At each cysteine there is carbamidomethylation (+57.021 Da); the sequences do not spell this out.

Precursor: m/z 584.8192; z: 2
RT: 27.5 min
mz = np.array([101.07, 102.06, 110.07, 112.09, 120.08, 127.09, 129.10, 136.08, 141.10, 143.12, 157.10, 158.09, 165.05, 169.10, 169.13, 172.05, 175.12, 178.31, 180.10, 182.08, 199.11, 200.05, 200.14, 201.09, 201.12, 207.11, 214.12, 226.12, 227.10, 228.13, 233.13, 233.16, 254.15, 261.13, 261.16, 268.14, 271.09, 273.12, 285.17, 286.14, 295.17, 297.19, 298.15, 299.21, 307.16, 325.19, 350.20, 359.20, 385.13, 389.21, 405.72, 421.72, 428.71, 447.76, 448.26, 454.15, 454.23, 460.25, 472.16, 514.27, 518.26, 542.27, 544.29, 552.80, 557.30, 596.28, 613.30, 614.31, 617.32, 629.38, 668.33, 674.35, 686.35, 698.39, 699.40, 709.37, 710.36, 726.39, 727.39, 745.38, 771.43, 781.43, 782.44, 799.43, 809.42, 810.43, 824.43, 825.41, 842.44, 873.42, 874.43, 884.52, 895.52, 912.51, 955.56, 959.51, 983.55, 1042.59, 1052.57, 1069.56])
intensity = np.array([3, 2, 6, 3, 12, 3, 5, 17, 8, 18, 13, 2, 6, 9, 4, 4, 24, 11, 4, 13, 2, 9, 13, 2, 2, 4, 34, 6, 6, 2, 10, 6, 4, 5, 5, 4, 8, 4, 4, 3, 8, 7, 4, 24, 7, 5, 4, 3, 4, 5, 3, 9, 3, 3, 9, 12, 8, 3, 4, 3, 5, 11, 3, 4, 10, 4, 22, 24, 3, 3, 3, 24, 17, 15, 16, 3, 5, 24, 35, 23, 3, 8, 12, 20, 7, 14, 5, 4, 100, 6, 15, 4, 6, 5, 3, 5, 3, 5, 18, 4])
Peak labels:
m/z 175.12: y1+ +R
m/z 389.21: y3+ +VD
m/z 518.26: y4+ +E
m/z 617.32: y5+ +V
m/z 674.35: y6+ +G
m/z 745.38: y7+ +A
m/z 842.44: y8+ +P
m/z 421.72: y8++
m/z 1069.56: y11+ +GGI
m/z 157.10: b2+ +VG
m/z 214.12: b3+ +G
m/z 158.09: y1-NH3+
m/z 273.12: y2-NH3+
m/z 824.43: y8-H2O+
m/z 825.41: y8-NH3+
m/z 129.10: a2+
m/z 226.12: PAG internal
m/z 228.13: GGI internal
m/z 286.14: GVE internal
m/z 325.19: GGIP internal
m/z 454.23: PAGVE internal
m/z 102.06: E immonium
m/z 112.09: R-NH3 immonium
Sequence: VGGIPAGVEVDR [0.99]
Mods: none
Calculated monoisotopic mass: 1167.6248 Da
Precursor error: -0.8 ppm
Share of listed intensity explained: 32%
Bond coverage: 10 of 11
Termini: one end was not made by the enzyme
Residues whose order the peaks leave open: V10-D11

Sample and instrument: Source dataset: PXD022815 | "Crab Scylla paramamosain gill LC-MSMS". Sample origin: Scylla paramamosain. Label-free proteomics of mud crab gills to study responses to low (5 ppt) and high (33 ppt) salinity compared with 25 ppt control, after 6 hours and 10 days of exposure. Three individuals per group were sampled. Enzyme: trypsin. The spectra come from Orbitrap Fusion Lumos, and fragmentation was by HCD.